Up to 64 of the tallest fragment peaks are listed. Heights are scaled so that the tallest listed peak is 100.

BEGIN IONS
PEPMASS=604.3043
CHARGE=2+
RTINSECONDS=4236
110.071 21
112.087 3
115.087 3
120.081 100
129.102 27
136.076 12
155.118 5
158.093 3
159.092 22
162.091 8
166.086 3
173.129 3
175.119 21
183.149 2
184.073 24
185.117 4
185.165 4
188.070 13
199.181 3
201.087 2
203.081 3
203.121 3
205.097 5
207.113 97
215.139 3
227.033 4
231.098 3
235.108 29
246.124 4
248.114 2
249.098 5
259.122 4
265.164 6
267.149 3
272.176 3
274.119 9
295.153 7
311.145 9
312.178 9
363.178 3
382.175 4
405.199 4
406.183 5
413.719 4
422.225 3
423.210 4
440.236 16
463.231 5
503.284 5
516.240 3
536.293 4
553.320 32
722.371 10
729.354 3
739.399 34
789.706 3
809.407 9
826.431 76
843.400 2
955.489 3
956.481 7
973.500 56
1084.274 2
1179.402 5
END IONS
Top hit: SFFSWIQHR (very high)
Modifications: none; Formula: C58H78N16O13; Calculated mass: 1206.5934 Da; Bond coverage: 7 of 8; Taxon: Homo sapiens
Annotation:
110.071  H immonium
112.087  R-NH3 immonium
120.081  F immonium
158.093  y1-NH3+
159.092  W immonium
175.119  y1+
207.113  a2+
235.108  b2+
246.124  internal SW-CO
274.119  internal SW
295.153  y2-NH3+
312.178  y2+
382.175  b3+
413.719  y6++
422.225  y3-H2O+
423.210  y3-NH3+
440.236  y3+
536.293  y4-NH3+
553.320  y4+
722.371  y5-NH3+
739.399  y5+
809.407  y6-NH3+
826.431  y6+
955.489  y7-H2O+
956.481  y7-NH3+
973.500  y7+

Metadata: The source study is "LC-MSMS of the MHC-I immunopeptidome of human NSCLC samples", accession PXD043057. Species sampled: Homo sapiens. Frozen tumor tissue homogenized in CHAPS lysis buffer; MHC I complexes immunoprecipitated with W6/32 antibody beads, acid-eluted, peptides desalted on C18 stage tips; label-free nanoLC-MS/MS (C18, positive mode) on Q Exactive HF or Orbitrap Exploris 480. Conditions of this sample: material: lung tumor tissue; clinical group: non-small cell lung carcinoma; extract: MHC class I immunoprecipitation (W6/32), eluted peptides. Keep in mind that nobody digested this sample with a protease before measuring it.